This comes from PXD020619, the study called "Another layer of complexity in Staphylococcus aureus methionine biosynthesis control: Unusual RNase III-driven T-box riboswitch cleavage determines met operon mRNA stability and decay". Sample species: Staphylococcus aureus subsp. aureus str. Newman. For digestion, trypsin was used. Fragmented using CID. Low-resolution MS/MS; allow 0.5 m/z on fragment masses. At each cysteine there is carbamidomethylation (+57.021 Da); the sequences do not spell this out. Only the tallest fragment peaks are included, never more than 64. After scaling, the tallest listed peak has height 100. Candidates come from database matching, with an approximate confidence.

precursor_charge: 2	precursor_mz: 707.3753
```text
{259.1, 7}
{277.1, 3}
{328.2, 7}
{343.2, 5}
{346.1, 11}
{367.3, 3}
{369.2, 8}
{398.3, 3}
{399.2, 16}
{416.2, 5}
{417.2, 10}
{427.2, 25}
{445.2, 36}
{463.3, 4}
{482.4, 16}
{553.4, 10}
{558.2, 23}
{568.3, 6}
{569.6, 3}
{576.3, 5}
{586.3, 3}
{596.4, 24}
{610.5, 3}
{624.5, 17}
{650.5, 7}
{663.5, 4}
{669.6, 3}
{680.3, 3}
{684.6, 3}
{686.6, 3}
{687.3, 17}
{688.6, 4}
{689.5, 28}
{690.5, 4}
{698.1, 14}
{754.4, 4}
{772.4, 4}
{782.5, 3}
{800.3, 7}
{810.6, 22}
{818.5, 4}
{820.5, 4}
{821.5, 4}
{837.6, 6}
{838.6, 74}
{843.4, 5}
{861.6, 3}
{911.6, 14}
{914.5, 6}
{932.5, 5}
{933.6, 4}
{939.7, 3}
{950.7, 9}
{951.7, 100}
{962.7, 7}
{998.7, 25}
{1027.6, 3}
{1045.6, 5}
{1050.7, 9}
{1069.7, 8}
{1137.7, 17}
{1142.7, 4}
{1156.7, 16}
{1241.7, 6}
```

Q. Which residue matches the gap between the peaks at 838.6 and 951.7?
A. The interval measures 113.1 and matches leucine or isoleucine (L/I), residue mass 113.1.

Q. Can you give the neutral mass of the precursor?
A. 1412.736 Da, where the mass equals 2 times (m/z − 1.00728).

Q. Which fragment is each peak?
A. 367.3 -> y3, 482.4 -> y4, 596.4 -> y5, 838.6 -> y7, 951.7 -> y8, 1050.7 -> y9, 1137.7 -> y10, 569.6 -> y10^2, 277.1 -> b2, 463.3 -> b4, 576.3 -> b5, 818.5 -> b7, 932.5 -> b8, 820.5 -> y7-H2O, 259.1 -> b2-H2O, 346.1 -> b3-H2O, 445.2 -> b4-H2O, 558.2 -> b5-H2O, 687.3 -> b6-H2O, 914.5 -> b8-H2O, 1142.7 -> b10-H2O, 1241.7 -> b11-H2O

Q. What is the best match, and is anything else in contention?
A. EM[Oxidation]SVLELNDLVK[Label:13C(6)15N(2)]
Estimated confidence: 0.98

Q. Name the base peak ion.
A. The ion y8 gives the peak at m/z 951.7; it corresponds to the last 8 residues (LELNDLVK), charge 1+.

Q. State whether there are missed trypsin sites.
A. Zero missed sites.